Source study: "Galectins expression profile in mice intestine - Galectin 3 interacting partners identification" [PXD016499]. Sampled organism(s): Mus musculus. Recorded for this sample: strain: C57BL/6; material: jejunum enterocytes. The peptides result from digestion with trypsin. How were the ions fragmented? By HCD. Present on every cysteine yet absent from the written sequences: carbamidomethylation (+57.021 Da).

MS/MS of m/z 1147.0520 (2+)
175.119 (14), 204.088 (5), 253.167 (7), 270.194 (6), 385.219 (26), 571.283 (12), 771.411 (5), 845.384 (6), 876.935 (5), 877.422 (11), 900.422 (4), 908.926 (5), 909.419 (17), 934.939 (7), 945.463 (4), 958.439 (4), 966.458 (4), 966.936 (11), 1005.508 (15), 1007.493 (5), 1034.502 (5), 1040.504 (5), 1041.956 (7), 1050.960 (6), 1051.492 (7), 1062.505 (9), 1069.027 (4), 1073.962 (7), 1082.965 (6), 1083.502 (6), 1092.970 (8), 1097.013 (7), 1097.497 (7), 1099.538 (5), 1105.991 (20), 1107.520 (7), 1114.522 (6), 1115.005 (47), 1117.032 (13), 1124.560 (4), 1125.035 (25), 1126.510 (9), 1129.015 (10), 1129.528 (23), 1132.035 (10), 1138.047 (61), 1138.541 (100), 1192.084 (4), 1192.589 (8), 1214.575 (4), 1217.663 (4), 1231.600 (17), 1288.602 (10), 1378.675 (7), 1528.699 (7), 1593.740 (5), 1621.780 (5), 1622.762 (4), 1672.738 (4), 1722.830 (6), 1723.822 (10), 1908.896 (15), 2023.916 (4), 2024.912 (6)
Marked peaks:
| m/z | ion |
|---|---|
| 175.119 | y1 +R |
| 771.411 | y7 |
| 1005.508 | y9 +SF |
| 1231.600 | y11 +PE |
| 1378.675 | y12 +F |
| 1621.780 | y14 +GW |
| 1722.830 | y15 +T |
| 1908.896 | y17 +GE |
| 2023.916 | y18 +D |
| 270.194 | b2 +LR |
| 385.219 | b3 +D |
| 571.283 | b5 +GE |
| 1062.505 | b9 |
| 1288.602 | b11 +PE |
| 1593.740 | b14 +SFA |
| 909.419 | b16(2+) +HS |
| 1214.575 | y11-NH3 |
| 253.167 | b2-NH3 |
| 900.422 | b16-H2O(2+) |
| 1007.493 | b18-H2O(2+) |
| 1051.492 | b19-NH3(2+) |
| 1034.502 | a9 |
| 1138.047 | p-H2O(2+) |
| 1138.541 | p-NH3(2+) |
| 1723.822 | y15 isotope |
| 2024.912 | y18 isotope |
Leading candidate: LRDGETGWFPESFAHSITSR (99%)
Theoretical neutral mass: 2292.0923 Da
Precursor mass error: -1.3 ppm
Explained intensity: 53%
From protein: Rho guanine nucleotide exchange factor 16 (Arhgef16, Q3U5C8)
Taxon: Mus musculus
Measured neutral mass: 2292.089 Da